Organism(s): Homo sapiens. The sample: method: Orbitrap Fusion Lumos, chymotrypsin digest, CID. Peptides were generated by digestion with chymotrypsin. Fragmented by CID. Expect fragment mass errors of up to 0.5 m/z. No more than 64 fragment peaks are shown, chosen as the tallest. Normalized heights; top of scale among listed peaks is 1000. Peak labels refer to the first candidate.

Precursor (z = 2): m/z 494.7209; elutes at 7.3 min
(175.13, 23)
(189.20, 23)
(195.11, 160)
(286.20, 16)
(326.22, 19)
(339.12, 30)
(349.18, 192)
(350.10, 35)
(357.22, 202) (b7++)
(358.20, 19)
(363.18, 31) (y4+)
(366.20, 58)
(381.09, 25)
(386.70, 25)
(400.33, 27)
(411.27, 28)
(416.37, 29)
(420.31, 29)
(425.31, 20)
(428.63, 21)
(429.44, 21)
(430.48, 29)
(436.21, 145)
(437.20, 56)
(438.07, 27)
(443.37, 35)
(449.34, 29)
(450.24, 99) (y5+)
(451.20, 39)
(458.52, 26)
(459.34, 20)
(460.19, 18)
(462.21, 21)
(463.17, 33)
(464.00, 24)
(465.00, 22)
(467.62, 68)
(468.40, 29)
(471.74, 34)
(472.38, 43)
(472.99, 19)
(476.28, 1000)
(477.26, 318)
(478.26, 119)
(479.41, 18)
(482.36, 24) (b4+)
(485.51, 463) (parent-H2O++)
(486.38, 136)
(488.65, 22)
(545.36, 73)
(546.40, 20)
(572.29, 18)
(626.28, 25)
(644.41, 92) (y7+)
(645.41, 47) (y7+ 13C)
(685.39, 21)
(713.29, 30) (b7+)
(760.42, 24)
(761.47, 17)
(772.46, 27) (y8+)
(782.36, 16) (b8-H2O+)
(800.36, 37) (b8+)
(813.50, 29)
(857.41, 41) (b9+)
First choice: SEQHGSSSGL, probability 99%
Chemical formula: C38H61N13O18; Calculated monoisotopic mass: 987.4258 Da; Matched intensity: 25%; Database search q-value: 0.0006; Precursor neutral mass: 987.427 Da; Order not fixed by the main ion series: S1-E2